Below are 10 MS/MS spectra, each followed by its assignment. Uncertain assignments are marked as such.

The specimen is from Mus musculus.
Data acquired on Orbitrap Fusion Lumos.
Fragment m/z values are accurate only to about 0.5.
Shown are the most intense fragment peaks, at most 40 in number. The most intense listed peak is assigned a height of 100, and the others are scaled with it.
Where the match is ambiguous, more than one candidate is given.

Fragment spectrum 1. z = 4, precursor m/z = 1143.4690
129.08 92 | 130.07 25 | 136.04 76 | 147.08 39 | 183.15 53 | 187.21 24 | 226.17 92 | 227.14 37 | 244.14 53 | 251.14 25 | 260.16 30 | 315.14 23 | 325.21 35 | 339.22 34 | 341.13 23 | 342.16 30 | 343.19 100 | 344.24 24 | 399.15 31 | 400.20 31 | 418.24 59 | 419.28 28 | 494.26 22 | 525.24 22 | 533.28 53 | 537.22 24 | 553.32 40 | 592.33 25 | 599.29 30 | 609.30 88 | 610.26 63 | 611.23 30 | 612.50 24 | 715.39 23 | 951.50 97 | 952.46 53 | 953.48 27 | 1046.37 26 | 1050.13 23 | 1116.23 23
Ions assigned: no assignments
Match: unidentified
Neutral mass: 4569.847 Da

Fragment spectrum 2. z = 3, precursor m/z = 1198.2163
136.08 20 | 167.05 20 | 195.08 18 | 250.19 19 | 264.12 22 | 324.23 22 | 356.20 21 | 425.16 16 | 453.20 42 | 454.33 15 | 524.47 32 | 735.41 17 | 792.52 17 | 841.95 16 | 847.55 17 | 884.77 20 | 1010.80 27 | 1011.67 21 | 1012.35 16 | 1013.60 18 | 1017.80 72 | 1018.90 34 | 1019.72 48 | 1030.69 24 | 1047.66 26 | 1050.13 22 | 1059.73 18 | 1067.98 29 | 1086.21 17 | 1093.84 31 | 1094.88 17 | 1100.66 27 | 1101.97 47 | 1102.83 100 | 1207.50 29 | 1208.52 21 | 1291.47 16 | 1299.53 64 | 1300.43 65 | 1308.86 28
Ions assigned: no assignments
Match: unknown
Neutral mass: 3591.627 Da

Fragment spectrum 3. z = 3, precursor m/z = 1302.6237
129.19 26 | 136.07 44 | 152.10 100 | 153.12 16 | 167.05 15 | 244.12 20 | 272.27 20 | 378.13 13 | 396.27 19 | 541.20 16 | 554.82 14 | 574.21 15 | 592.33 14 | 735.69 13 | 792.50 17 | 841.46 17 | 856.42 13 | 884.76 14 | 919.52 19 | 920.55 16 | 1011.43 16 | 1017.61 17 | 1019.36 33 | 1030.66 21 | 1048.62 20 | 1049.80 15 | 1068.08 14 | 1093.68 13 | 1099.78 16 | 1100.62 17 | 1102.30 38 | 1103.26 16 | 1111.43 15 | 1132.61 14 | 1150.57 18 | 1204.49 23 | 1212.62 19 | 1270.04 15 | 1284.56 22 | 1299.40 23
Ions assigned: no assignments
Match: no confident match
Neutral mass: 3904.849 Da

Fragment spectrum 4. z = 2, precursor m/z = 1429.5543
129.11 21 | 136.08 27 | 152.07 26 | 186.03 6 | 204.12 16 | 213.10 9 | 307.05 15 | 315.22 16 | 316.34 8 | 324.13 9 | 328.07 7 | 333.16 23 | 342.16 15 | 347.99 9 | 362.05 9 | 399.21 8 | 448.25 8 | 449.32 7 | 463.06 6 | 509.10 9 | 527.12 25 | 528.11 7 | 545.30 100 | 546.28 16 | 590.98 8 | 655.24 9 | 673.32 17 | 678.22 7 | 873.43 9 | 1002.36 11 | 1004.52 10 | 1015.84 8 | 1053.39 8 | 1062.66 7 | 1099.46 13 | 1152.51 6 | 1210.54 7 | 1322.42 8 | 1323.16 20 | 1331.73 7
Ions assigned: no assignments
Match: no peptide assigned
Neutral mass: 2857.094 Da

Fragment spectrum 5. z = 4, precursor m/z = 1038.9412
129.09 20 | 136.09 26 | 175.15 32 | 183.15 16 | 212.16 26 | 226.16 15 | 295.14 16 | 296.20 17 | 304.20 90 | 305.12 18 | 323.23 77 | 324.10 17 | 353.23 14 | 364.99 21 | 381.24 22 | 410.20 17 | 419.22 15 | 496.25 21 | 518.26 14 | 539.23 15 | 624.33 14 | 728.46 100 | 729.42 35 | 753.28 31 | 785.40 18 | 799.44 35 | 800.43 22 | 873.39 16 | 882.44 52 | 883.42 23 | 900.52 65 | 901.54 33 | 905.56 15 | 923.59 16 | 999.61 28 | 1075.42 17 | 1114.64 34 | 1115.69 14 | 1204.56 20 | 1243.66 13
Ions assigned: no assignments
Match: unknown
Neutral mass: 4151.736 Da

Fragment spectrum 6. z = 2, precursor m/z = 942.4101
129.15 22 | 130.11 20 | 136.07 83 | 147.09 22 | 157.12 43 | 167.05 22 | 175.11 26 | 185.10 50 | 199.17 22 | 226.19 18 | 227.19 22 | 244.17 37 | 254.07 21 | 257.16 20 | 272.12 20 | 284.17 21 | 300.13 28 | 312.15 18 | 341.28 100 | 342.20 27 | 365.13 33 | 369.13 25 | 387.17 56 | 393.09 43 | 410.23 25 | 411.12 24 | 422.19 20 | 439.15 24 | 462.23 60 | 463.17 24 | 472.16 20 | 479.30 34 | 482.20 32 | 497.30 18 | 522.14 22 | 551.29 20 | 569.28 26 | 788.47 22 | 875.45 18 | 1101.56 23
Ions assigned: y1 +K 147.09; y3 +PP 341.28; b2 +SP 185.10; b3 +S 272.12; b4 +D 387.17; y1-18 129.15; y2-18 226.19; y2-17 227.19; y4-98 410.23; y5-98 497.30; b2-18 167.05; b3-18 254.07; b4-18 369.13; b5-18 482.20; b6-98 569.28; b8-18 875.45; a2 157.12; a5 472.16; y2 or a3 244.17
Match: SPSDLS(ph)PESPVLSS(ph)PPK [uncertain]; SPSDLSPES(ph)PVLSS(ph)PPK [outside chance]; SPSDLS(ph)PESPVLS(ph)SPPK [outside chance]
The peaks do not settle the modification site.
Neutral mass: 1882.806 Da

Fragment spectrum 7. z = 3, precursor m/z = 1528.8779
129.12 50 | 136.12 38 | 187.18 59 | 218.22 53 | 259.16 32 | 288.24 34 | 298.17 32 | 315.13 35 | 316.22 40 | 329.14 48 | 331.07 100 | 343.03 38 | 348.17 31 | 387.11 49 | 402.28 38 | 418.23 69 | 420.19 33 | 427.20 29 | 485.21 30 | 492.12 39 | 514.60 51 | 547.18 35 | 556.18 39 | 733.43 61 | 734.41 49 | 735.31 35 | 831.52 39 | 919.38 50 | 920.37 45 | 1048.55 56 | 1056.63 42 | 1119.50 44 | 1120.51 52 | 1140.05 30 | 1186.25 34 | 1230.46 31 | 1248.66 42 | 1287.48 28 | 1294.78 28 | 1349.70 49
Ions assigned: no assignments
Match: no confident match
Neutral mass: 4583.612 Da

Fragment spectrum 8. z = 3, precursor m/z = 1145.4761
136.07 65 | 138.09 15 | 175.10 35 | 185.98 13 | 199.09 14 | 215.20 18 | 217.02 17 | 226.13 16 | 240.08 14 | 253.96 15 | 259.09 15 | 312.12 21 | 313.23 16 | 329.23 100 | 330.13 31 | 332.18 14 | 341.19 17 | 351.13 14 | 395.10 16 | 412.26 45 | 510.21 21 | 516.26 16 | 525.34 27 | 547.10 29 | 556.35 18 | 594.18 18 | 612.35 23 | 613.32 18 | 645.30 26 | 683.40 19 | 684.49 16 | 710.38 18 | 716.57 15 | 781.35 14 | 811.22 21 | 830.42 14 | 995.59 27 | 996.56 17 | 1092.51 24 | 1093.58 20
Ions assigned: no assignments
Match: not identified
Neutral mass: 3433.406 Da

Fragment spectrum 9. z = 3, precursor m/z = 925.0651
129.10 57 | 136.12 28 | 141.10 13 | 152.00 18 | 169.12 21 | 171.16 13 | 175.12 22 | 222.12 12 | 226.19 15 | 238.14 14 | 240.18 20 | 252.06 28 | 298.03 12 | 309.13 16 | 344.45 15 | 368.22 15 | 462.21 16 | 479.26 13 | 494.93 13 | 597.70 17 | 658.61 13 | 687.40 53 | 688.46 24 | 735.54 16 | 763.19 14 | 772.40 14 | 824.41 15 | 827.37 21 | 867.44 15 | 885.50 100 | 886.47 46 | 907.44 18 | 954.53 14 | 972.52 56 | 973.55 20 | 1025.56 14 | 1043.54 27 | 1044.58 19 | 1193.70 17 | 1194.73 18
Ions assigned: no assignments
Match: not identified
Neutral mass: 2772.173 Da

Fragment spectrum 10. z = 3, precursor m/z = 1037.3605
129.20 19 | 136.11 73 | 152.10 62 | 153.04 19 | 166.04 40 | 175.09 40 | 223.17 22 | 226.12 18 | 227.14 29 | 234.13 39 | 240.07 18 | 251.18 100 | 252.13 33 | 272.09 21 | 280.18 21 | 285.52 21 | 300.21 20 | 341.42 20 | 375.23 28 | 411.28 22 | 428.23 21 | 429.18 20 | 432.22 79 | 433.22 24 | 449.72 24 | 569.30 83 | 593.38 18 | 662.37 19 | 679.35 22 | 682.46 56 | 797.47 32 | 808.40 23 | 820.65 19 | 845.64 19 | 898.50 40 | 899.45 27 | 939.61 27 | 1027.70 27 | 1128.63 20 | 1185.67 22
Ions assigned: no assignments
Match: no peptide assigned
Neutral mass: 3109.060 Da